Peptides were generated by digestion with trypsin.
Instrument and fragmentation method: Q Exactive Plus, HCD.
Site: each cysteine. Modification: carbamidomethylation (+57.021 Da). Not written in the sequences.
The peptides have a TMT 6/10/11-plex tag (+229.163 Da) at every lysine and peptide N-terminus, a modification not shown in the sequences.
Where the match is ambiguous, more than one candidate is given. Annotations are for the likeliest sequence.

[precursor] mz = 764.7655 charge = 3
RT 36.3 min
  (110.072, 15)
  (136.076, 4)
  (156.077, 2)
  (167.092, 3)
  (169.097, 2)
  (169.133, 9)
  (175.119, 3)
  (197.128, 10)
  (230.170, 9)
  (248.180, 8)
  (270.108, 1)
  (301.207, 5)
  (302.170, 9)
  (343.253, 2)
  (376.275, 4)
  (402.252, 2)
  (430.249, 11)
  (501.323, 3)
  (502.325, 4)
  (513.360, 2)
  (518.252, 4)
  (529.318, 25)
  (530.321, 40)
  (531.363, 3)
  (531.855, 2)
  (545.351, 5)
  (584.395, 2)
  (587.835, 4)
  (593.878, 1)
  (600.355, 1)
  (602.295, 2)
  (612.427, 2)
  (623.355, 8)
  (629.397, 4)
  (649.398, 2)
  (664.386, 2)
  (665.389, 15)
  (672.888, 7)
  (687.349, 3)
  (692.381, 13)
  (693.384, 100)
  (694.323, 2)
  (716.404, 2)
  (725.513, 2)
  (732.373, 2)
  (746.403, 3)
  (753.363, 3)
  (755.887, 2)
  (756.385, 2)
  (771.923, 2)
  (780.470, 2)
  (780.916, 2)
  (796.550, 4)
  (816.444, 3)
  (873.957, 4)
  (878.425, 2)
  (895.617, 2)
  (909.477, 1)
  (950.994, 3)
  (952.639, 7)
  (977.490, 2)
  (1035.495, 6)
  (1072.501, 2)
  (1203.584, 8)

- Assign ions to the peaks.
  {"175.12": "y1", "753.36": "y6", "1035.50": "y9", "518.25": "y9^2+", "1203.58": "y11", "602.30": "y11^2+", "343.25": "b1", "612.43": "b4", "725.51": "b5", "796.55": "b6", "895.62": "b7", "952.64": "b8", "545.35": "b9^2+", "593.88": "b10^2+", "629.40": "b11^2+", "110.07": "imm. H", "230.17": "whole tag"}

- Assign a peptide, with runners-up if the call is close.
  IVGLLAVGHPAPGQPTEHNR
Estimated probability: 99%
Runners-up: none found

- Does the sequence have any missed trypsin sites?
  None present.